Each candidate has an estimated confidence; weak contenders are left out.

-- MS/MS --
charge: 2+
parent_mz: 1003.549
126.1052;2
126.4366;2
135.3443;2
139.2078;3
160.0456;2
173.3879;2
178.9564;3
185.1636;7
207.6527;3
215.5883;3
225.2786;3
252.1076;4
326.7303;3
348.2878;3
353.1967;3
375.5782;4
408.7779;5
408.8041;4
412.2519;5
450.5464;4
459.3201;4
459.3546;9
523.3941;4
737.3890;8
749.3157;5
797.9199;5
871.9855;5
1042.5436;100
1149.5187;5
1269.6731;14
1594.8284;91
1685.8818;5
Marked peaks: a2 = 185.1636 | b4 = 412.2519 | y14(2+) = 797.9199 | y9 = 1042.5436 | y11 = 1269.6731 | y14 = 1594.8284 | b16-NH3 = 1685.8818
Best hit: VIAQPVENLPSAEIQLER
P(correct): 60%
Neutral mass: 2005.083 Da

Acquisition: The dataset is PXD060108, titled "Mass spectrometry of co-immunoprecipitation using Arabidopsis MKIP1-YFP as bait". The sample analysed here came from Arabidopsis thaliana. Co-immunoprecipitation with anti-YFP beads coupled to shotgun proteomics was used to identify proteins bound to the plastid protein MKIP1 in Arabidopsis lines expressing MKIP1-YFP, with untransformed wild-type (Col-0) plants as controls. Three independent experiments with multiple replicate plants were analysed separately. Experimental condition: strain: Col-0; extract: anti-YFP co-immunoprecipitate. Enzyme used for proteolysis: trypsin. Mass spectrometer: Q Exactive. Fragment m/z values are singly charged equivalents where a charge could be assigned, and as recorded otherwise.